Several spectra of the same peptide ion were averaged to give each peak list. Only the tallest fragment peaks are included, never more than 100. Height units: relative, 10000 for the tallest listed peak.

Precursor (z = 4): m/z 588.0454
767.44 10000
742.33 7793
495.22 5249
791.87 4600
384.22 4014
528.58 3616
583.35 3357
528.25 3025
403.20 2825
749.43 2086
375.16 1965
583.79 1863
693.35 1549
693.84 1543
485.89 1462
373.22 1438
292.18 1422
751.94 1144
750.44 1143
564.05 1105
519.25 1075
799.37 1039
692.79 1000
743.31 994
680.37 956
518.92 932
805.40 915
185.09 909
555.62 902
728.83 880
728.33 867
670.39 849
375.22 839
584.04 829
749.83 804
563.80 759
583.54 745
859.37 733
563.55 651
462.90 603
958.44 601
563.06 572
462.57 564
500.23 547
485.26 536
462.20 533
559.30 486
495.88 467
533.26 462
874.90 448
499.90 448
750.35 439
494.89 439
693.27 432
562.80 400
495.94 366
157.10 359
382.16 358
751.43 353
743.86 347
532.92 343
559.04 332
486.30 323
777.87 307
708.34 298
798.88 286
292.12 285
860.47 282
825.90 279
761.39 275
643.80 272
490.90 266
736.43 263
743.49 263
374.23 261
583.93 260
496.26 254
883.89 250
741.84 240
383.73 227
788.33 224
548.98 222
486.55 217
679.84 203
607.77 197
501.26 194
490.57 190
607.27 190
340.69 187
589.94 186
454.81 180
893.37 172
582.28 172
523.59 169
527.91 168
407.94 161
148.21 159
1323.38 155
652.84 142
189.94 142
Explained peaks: 373.22 is y3 +PTR, 486.30 is y4 +L, 583.35 is y5 +P, 292.18 is y5 2+, 670.39 is y6 +S, 767.44 is y7 +P, 384.22 is y7 2+, 751.94 is y14 2+, 292.12 is b3 2+ +(+144.10)-DRS(+79.97), 692.79 is b10 2+, 462.20 is b10 3+, 742.33 is b11 2+ +V, 495.22 is b11 3+, 791.87 is b12 2+ +V, 528.25 is b12 3+, 749.43 is y7-H2O, 375.22 is y7-H2O 2+, 485.26 is b3-H3PO4, 375.16 is b5-H3PO4 2+, 643.80 is b10-H3PO4 2+, 874.90 is b14-H2O 2+, 563.55 is p-H3PO4 4+, 583.54 is p-H2O 4+, 583.79 is p-NH3 4+, 157.10 is int(PS-CO), 185.09 is int(PS), 374.23 is y3 13C, 528.58 is b12 3+ 13C, 563.80 is p-H3PO4 4+ 13C, 564.05 is p-H3PO4 4+ 13C2, 584.04 is p-NH3 4+ 13C, 750.44 is y7-H2O 13C, 751.43 is y7-H2O 13C2
Top candidate: (+144.10)-DRS(+79.97)PS(+79.97)PLRGNVVPSPLPTR
Estimated confidence: very high
Modified residues: an iTRAQ 4-plex tag on the N-terminus, phosphorylation on S3 and phosphorylation on S5
Formula: C92[13C]3H163N30[15N]O34P2
Calculated mass: 2348.1525 Da
Cleavages seen: 9 of 18
From protein: Calcium-regulated heat stable protein 1 (Carhsp1, Q9CR86)
Taxon: Mus musculus
Stretches of unproven order: D1-S3, P4-S5, P6-N10, P17-R19

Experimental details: Organism: Mus musculus. Precursors were fragmented using HCD.